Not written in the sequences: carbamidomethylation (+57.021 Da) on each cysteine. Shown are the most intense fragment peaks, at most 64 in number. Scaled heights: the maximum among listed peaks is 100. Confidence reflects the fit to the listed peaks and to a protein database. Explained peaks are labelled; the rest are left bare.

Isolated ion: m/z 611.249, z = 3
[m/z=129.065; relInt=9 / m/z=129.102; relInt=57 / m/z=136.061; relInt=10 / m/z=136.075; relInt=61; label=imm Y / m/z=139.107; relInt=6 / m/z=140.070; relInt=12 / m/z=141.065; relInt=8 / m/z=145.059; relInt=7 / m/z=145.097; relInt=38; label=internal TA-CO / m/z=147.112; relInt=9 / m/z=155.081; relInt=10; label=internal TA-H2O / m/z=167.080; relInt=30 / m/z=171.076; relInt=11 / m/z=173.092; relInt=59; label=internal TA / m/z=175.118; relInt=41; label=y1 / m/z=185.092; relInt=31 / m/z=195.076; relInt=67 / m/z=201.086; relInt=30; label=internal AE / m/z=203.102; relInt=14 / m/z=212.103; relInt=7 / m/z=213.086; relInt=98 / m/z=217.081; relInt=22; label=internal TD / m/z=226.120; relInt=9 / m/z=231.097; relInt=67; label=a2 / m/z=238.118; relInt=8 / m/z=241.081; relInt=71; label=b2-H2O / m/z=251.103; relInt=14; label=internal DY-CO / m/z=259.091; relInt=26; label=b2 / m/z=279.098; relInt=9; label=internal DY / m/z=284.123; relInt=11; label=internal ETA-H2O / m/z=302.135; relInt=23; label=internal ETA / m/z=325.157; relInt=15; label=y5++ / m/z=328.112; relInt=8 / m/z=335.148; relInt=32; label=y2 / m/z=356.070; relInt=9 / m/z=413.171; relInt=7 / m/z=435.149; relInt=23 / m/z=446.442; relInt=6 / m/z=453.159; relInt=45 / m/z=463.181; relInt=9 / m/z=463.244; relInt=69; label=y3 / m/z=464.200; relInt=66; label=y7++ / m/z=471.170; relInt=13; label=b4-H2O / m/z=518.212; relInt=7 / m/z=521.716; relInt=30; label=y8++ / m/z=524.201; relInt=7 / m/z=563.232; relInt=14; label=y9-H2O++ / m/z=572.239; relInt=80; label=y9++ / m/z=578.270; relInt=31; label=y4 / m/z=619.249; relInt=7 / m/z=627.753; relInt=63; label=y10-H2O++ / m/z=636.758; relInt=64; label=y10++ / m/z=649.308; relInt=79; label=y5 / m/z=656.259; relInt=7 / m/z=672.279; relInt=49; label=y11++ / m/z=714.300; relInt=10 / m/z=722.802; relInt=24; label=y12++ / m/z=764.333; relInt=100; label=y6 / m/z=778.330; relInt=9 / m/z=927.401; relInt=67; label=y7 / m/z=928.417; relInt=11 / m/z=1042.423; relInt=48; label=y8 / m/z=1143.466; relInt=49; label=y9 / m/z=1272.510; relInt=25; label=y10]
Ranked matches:
#1 EEETAETDYDADKCR [0.99]
Modified residues: only the fixed ones; Bond coverage: 13 of 14; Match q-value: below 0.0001; Observed mass: 1830.725 Da; Residues whose order the peaks leave open: none

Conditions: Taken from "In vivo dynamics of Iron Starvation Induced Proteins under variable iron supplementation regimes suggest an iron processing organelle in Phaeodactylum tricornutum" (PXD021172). This sample is of Phaeodactylum tricornutum origin. Experimental condition: material: cells. The peptides result from digestion with trypsin. Which instrument? Q Exactive Plus.